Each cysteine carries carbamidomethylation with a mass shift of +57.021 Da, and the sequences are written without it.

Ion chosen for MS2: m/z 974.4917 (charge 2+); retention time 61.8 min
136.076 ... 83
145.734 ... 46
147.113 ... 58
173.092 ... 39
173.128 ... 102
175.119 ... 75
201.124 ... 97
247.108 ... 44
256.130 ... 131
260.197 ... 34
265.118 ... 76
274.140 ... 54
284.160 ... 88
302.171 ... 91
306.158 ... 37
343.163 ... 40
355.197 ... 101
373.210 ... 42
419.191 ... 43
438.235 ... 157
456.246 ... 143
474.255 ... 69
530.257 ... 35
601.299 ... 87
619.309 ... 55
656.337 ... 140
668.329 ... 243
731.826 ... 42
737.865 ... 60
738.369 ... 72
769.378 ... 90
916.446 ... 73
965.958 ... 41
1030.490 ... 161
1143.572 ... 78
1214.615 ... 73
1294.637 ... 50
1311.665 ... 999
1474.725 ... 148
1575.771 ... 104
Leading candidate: SITATYPALNFTPHQMR (prob. 0.99)
Elemental formula: C87H134N24O25S
Calculated mass: 1946.9673 Da
Precursor error: +0.8 ppm
Matched intensity: 86%
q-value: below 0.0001
Neutral mass: 1946.969 Da
Residues whose order the peaks leave open: S1-I2, P13-Q15
Peak identities: 1311.665 [y11], 668.329 [y5], 1030.490 [y8], 1474.725 [y12], 456.246 [b5-H2O], 656.337 [y11++], 256.130 [internal TAT-H2O], 1575.771 [y13], 173.128 [a2], 355.197 [b4-H2O], 201.124 [b2], 302.171 [b3], 769.378 [y6], 284.160 [b3-H2O], 136.076 [immonium Y], 1143.572 [y9], 265.118 [internal TY], 175.119 [y1], 916.446 [y7], 1214.615 [y10], 738.369 [y12++ 13C], 474.255 [b5], 737.865 [y12++], 619.309 [b6-H2O], 274.140 [internal TAT], 1294.637 [y11-NH3], 247.108 [internal TY-H2O], 373.210 [b4], 173.092 [internal TA], 306.158 [y2]

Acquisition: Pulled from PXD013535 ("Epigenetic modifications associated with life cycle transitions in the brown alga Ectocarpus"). The sample material stems from Ectocarpus siliculosus. Experimental condition: strain: Ec32; material: histones from isolated nuclei; extract: acid-extracted histones, SDS-PAGE gel band, protease digest. Enzyme: trypsin. Instrument = Q Exactive HF-X; fragmentation = HCD.